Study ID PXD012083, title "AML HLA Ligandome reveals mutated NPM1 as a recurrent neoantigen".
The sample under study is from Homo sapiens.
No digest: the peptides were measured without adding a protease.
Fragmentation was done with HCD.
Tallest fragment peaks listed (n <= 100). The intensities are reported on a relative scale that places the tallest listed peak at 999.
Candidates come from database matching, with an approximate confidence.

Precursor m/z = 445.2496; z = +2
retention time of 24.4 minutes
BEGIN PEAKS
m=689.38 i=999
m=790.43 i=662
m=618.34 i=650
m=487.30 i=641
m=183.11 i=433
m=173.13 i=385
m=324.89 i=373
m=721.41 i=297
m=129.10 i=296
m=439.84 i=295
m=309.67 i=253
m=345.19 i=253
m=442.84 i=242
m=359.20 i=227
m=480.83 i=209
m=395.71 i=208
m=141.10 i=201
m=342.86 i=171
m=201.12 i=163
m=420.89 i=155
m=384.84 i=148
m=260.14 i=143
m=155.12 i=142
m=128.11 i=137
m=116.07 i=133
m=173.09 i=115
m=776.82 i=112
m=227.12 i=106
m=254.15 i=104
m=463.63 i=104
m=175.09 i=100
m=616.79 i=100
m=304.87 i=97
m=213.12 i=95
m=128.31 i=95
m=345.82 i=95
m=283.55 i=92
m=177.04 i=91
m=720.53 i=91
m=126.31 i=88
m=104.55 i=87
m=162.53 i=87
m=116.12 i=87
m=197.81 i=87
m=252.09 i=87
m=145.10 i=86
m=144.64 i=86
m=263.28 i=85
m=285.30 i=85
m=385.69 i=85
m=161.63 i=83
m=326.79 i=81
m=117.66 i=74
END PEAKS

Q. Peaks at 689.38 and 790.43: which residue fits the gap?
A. Spacing 101.05 -> threonine (T), residue mass 101.05.

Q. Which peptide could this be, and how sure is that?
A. VTAMKSRP
Probability correct: 0.99
Lower-ranked matches: n/a

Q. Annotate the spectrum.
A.
y1: 116.07
y3: 359.20
y4: 487.30
y5++: 309.67
y6: 689.38
y6++: 345.19
y7: 790.43
y7++: 395.71
b2: 201.12
b6: 618.34
b2-H2O: 183.11
b3-H2O: 254.15
a2: 173.13
int(TA-CO): 145.10
int(TA): 173.09
int(MK): 260.14

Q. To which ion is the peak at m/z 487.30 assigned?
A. That's y4 at m/z 487.30, in other words the last 4 residues (KSRP), charge 1+.